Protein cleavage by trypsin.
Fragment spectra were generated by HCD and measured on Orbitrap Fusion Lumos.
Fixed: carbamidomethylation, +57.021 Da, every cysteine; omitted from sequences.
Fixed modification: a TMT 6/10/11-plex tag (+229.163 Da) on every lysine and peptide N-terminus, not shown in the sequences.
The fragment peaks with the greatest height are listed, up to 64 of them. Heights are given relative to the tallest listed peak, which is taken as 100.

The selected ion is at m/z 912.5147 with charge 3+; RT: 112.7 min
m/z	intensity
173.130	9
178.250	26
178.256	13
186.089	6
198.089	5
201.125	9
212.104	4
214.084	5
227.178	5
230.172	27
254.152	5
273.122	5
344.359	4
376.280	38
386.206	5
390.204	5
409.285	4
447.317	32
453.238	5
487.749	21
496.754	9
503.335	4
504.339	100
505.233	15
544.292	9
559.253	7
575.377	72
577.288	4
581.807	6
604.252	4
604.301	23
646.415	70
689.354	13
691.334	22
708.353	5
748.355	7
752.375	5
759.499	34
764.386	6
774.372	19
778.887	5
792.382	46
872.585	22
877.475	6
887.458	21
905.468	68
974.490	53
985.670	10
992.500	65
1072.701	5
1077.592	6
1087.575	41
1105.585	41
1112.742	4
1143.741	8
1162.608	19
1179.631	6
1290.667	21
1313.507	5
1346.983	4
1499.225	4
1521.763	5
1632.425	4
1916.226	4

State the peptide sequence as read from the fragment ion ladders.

The precursor, m/z 912.5147 with charge state 3+, has neutral mass 2734.522 Da.

y ladder from the C-terminus, baseline water + proton = 19.018:
y1 376.280: +357.262 = K(+229.16)
y2 447.317: +71.037 = A
y3 504.339: +57.022 = G
y4 575.377: +71.038 = A
y5 646.415: +71.038 = A
y6 759.499: +113.084 = L/I
y7 872.585: +113.086 = L/I
y8 985.670: +113.085 = L/I
y9 1072.701: +87.031 = S
y10 1143.741: +71.040 = A
Interval from the last y ion to the full peptide (MH+): 1591.79 = a gap of unknown composition

The b ions, taken from the N-terminus, build up from a proton (1.007):
b1 390.204: +389.197 = C(+57.02) with the terminal +229.16
b2 505.233: +115.029 = D
b3 604.301: +99.068 = V
b4 691.334: +87.033 = S
b5 792.382: +101.048 = T
b6 905.468: +113.086 = L/I
b7 992.500: +87.032 = S
b8 1105.585: +113.085 = L/I
b9 1162.608: +57.023 = G
b10 1290.667: +128.059 = Q
b(n) 1521.763: +231.096 = a gap of unknown composition

Between the cleavages of b 1521.763 and y 1143.741, by the precursor mass: 71.03 = A

What the steps support is CDVSTLSLGQ<231.096>AASLLLAAGAK; they leave the rest open. Mass does not tell L from I, so L stands for either.

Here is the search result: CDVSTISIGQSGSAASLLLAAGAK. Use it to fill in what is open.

Gap 231.096 -> SGS (231.086)
Total: 2734.494 Da calculated, 2734.522 Da from the precursor.

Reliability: secure, 99%
Labelled peaks: 504.34 (y_3) | 575.38 (y_4) | 646.42 (y_5) | 905.47 (b_6) | 992.50 (b_7) | 974.49 (b_7-H2O) | 792.38 (b_5) | 1105.59 (b_8) | 1087.58 (b_8-H2O) | 376.28 (y_1) | 759.50 (y_6) | 447.32 (y_2) | 230.17 (tag ion) | 604.30 (b_3) | 691.33 (b_4) | 872.59 (y_7) | 1290.67 (b_10) | 887.46 (b_6-H2O) | 774.37 (b_5-H2O) | 1162.61 (b_9) | 505.23 (b_2) | 985.67 (y_8) | 173.13 (int. IS-CO) | 201.13 (int. IS) | 1143.74 (y_10) | 877.48 (a_6) | 764.39 (a_5) | 1077.59 (a_8) | 186.09 (int. GQ) | 1521.76 (b_13) | 1072.70 (y_9) | 386.21 (int. SIGQ) | 390.20 (b_1) | 273.12 (int. GQS) | 227.18 (int. LL)